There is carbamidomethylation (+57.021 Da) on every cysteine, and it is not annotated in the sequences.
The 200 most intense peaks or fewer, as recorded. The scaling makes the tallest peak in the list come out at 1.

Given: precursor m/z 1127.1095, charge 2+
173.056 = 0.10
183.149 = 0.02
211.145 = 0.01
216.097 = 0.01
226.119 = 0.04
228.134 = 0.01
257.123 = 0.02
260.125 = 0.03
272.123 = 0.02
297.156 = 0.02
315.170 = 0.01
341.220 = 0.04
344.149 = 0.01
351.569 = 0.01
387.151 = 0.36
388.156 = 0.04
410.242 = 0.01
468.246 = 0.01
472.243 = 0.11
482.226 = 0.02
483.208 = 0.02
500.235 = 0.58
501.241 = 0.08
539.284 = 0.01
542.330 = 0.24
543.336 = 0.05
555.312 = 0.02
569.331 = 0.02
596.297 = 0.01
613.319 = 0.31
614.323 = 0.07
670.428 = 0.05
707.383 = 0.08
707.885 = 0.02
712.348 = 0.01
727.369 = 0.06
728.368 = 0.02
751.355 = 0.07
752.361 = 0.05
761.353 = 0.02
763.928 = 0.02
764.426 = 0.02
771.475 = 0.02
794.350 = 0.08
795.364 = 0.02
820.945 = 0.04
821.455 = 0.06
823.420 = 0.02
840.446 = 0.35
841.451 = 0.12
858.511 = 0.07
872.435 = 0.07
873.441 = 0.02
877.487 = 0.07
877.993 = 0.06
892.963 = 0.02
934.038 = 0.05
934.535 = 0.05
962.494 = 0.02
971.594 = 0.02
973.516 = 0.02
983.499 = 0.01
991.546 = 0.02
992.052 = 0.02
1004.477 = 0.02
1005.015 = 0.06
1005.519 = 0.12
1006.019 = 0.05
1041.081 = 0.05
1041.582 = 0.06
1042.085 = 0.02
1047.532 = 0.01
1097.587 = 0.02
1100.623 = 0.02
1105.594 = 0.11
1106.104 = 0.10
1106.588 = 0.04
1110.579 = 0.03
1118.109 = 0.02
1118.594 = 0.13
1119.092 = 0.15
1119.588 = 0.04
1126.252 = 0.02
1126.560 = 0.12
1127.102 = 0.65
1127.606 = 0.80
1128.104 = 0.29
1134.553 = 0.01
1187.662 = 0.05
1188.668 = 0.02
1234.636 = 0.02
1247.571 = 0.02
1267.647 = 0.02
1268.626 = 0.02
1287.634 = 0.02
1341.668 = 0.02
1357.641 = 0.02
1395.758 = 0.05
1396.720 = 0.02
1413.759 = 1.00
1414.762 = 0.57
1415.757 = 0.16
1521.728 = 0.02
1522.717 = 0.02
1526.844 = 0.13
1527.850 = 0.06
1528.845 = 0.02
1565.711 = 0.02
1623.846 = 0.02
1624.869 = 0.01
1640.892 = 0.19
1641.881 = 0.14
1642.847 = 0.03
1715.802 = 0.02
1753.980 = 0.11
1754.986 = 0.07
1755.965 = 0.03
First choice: (carb)-EVDILNLPESELSTKPGLQK
Probability correct: 90%
Modifications: carbamylation on the N-terminus; Chemical formula: C98H165N25O35; Monoisotopic mass: 2252.1900 Da; Matched intensity: 83%; Source protein: AT-rich interactive domain-containing protein 4A (ARID4A, P29374); Position in protein: 231-250; Organism: Homo sapiens; Observed mass: 2252.204 Da; Stretches of unproven order: P8-E9, P16-K20
Ions assigned:
y5: 542.33
y6: 670.43
y7: 771.48
y8: 858.51
y9: 971.59
y10: 1100.62
y11: 1187.66
y13: 1413.76
y13 2+: 707.38
y14: 1526.84
y14 2+: 763.93
y15: 1640.89
y15 2+: 820.95
y16: 1753.98
y16 2+: 877.49
y17 2+: 934.04
y18 2+: 991.55
y19 2+: 1041.08
b1: 173.06
b2: 272.12
b3: 387.15
b4: 500.24
b5: 613.32
b6: 727.37
b7: 840.45
y13-H2O: 1395.76
y13-NH3: 1396.72
y15-NH3: 1623.85
b4-H2O: 482.23
b7-NH3: 823.42
a4: 472.24
parent-H2O 2+: 1118.11
parent-NH3 2+: 1118.59
parent 2+: 1127.10
int. LP-CO: 183.15
int. LP: 211.15
int. LN: 228.13
int. ILN: 341.22
b3 isotope: 388.16
b4 isotope: 501.24
y5 isotope: 543.34
b5 isotope: 614.32
y13 2+ isotope: 707.89
b6 isotope: 728.37
y14 2+ isotope: 764.43
b7 isotope: 841.45
y16 2+ isotope: 877.99
y17 2+ isotope: 934.54
y18 2+ isotope: 992.05
y19 2+ isotope: 1041.58
y19 2+ 2nd isotope: 1042.09
parent-NH3 2+ isotope: 1119.09
parent-NH3 2+ 2nd isotope: 1119.59
parent 2+ isotope: 1127.61
parent 2+ 2nd isotope: 1128.10
y11 isotope: 1188.67
y13 isotope: 1414.76
y13 2nd isotope: 1415.76
y14 isotope: 1527.85
y14 2nd isotope: 1528.85
y15 isotope: 1641.88
y16 isotope: 1754.99

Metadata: The sample was taken from Homo sapiens. Experimental condition: strain: U2OS; treatment: hydroxyurea; time: 2 h; extract: His10-SUMO-2 conjugate purification (denaturing). Enzyme used for proteolysis: trypsin. MS2 fragmentation method: HCD.